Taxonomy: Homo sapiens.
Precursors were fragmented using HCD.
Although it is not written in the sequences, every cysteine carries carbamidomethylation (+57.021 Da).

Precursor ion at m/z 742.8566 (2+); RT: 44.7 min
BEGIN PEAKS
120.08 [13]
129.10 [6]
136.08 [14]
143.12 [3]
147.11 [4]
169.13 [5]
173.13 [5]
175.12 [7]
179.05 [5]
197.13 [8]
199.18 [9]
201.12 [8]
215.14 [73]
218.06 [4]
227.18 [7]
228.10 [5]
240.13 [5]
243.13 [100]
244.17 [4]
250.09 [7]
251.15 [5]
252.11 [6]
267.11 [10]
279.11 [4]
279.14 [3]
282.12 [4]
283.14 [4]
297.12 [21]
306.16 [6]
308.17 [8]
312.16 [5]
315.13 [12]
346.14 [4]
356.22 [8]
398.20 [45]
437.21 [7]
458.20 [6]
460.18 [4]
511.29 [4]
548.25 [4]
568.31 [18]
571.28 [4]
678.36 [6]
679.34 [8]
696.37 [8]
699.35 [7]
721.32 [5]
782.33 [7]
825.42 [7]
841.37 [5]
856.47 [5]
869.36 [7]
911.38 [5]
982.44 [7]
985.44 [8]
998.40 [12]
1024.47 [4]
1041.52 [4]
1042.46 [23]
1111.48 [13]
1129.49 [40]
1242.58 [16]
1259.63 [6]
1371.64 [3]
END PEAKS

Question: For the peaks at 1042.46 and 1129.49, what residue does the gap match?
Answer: The distance between the peaks is 87.03, which fits the residue mass of serine (S), 87.03.

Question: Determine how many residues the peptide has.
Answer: Residue count: 13.

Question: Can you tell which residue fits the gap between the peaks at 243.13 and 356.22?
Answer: The two peaks differ by 113.09; this matches leucine or isoleucine (L/I), residue mass 113.08.

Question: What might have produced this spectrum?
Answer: {"LELSGCEQGLHEI": "99%"}

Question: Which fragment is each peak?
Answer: [(173.13, "internal LS-CO"), (201.12, "internal LS"), (215.14, "a2+"), (218.06, "internal GC"), (243.13, "b2+"), (251.15, "internal LH"), (267.11, "internal HE"), (297.12, "internal EQG-H2O"), (308.17, "internal GLH"), (315.13, "internal EQG"), (356.22, "b3+"), (398.20, "y3+"), (437.21, "internal GLHE"), (511.29, "y4+"), (568.31, "y5+"), (678.36, "y6-H2O+"), (679.34, "y6-NH3+"), (696.37, "y6+"), (825.42, "y7+"), (985.44, "y8+"), (1042.46, "y9+"), (1111.48, "y10-H2O+"), (1129.49, "y10+"), (1242.58, "y11+")]

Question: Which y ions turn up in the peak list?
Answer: y3, y4, y5, y6, y7, y8, y9, y10 and y11.